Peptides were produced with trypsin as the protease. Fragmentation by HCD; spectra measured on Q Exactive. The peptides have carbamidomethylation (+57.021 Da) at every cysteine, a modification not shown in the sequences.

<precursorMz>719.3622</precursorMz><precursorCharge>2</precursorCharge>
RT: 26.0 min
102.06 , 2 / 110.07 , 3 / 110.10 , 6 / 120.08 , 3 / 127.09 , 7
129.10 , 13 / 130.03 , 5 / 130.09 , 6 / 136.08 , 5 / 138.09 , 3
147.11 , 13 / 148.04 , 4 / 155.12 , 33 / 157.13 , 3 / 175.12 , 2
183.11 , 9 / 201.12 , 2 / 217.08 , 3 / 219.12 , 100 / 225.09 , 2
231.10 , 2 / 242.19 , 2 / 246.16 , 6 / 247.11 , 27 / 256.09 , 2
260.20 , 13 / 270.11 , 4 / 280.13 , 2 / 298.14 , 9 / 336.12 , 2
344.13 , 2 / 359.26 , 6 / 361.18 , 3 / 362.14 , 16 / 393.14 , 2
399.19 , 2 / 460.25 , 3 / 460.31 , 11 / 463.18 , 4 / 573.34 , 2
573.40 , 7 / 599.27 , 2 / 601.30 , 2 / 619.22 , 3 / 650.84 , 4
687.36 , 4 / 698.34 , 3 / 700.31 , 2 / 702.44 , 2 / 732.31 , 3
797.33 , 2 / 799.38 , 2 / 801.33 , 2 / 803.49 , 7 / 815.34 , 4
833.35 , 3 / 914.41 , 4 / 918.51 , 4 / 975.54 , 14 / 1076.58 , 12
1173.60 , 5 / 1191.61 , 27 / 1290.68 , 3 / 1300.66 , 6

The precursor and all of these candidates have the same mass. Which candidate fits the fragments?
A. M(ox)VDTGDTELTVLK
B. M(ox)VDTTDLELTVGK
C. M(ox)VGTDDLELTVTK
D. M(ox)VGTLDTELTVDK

Choice A, M(ox)VDTGDTELTVLK. b and y ions with a match: 15 for A, 8 for B, 6 for C and 4 for D.

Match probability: 0.99
Fragment ions:
102.06  Imm-E
129.10  y1-18
130.09  y1-17
147.11  y1
183.11  b2-64
201.12  TV internal
217.08  DT internal
219.12  a2
231.10  TE internal
242.19  y2-18
247.11  b2
260.20  y2
298.14  b3-64
344.13  b3-18
359.26  y3
362.14  b3
399.19  b4-64
460.31  y4
463.18  b4
573.40  y5
687.36  prec-64^2+
702.44  y6
801.33  b8-64
803.49  y7
914.41  b9-64
918.51  y8
975.54  y9
1076.58  y10
1173.60  y11-18
1191.61  y11
1290.68  y12